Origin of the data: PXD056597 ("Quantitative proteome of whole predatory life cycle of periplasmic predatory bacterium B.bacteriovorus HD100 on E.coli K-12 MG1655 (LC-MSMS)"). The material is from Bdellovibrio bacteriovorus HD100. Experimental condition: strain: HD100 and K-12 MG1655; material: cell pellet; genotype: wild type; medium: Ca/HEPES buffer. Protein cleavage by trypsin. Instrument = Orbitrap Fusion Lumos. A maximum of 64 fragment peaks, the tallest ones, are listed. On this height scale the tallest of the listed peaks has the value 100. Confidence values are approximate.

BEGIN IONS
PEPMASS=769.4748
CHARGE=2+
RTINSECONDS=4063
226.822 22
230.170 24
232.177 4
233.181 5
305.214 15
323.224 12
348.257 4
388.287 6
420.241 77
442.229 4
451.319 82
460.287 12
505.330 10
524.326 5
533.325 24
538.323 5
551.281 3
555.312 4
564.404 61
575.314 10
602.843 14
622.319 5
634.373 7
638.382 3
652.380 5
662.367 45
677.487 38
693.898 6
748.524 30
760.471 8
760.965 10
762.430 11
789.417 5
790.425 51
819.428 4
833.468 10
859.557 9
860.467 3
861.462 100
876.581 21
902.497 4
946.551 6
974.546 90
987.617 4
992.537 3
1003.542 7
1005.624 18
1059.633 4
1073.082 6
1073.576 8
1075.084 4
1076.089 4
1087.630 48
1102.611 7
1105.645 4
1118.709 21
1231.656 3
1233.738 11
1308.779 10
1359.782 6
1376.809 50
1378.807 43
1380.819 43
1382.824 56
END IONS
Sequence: [+304.2071]-DIEQAIIK[+304.2071] - 99%
Elemental formula: C57[13C]14H122N12[15N]4O20
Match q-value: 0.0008
Species: Bdellovibrio bacteriovorus
Peak identities: 451.319: y1, 564.404: y2, 677.487: y3, 748.524: y4, 876.581: y5, 1005.624: y6, 1118.709: y7, 420.241: b1, 533.325: b2, 662.367: b3, 790.425: b4, 861.462: b5, 974.546: b6, 1087.630: b7, 859.557: y5-NH3, 987.617: y6-H2O, 505.330: a2, 634.373: a3, 762.430: a4, 833.468: a5, 946.551: a6, 1059.633: a7, 760.471: precursor-H2O^2, 760.965: precursor-NH3^2, 442.229: IEQA internal, 305.214: intact tag